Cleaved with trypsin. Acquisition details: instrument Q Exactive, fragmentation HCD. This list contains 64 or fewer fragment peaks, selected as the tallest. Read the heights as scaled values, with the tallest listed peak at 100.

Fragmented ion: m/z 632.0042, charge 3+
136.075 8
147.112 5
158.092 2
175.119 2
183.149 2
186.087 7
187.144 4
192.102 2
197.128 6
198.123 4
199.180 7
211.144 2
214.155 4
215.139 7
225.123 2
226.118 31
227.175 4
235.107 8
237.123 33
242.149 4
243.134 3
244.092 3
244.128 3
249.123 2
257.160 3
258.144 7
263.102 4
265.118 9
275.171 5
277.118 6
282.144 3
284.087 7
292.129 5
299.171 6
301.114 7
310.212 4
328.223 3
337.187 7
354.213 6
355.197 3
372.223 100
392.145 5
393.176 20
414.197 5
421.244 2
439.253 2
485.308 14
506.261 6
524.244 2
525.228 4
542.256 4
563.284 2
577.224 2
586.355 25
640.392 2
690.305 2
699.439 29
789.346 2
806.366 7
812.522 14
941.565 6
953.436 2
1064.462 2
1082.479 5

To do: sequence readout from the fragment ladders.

Precursor: m/z 632.0042; charge: 3+; neutral mass: 1892.991 Da.

y ladder as read from the C-terminus, with water plus a proton (19.018) as the base:
y1 147.112: +128.094 = K
y2 275.171: +128.059 = Q
y3 372.223: +97.052 = P
y4 485.308: +113.085 = L/I
y5 586.355: +101.047 = T
y6 699.439: +113.084 = L/I
y7 812.522: +113.083 = L/I
y8 941.565: +129.043 = E
MH+ minus the last y ion: 952.43 = a stretch that the mass alone does not identify

b ladder from the N-terminus, baseline proton = 1.007:
b2 265.118: +264.111 = possibly T + Y
b3 393.176: +128.058 = Q
b4 506.261: +113.085 = L/I
b5 563.284: +57.023 = G
b7 806.366: +243.082 = possibly D + Q, or E + N, or G + W
b8 953.436: +147.070 = F
b9 1082.479: +129.043 = E

From these steps alone: [gap 264.111]QLG[gap 243.082]FELLTLPQK. Read L as L or I.

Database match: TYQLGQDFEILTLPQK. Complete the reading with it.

264.111: TY, 264.111 by calculation
243.082: QD, 243.086 by calculation
Its calculated mass is 1892.988 Da, and the precursor gives 1892.991.

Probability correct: 99%
What each peak is: 136.08 [imm(Y)], 147.11 [y1], 158.09 [internal-GQ-CO], 183.15 [internal-LP-CO], 186.09 [internal-GQ], 187.14 [internal-LT-CO], 197.13 [internal-LT-H2O], 198.12 [internal-PQ-CO], 199.18 [internal-IL-CO], 211.14 [internal-LP], 214.16 [internal-QL-CO], 215.14 [internal-LT], 225.12 [internal-EI-H2O], 226.12 [internal-PQ], 227.18 [internal-IL], 235.11 [internal-DF-CO], 237.12 [a2], 242.15 [internal-QL], 243.13 [internal-EI], 244.09 [internal-QD], 249.12 [internal-FE-CO], 257.16 [y2-H2O], 258.14 [y2-NH3], 263.10 [internal-DF], 265.12 [b2], 275.17 [y2], 277.12 [internal-FE], 292.13 [internal-YQ], 299.17 [internal-QLG], 301.11 [internal-GQD], 310.21 [internal-ILT-H2O], 328.22 [internal-ILT], 354.21 [y3-H2O], 355.20 [y3-NH3], 372.22 [y3], 392.15 [internal-DFE], 393.18 [b3], 414.20 [internal-LGQD], 485.31 [y4], 506.26 [b4], 563.28 [b5], 586.36 [y5], 699.44 [y6], 789.35 [b7-NH3], 806.37 [b7], 812.52 [y7], 941.57 [y8], 953.44 [b8], 1064.46 [b9-H2O], 1082.48 [b9]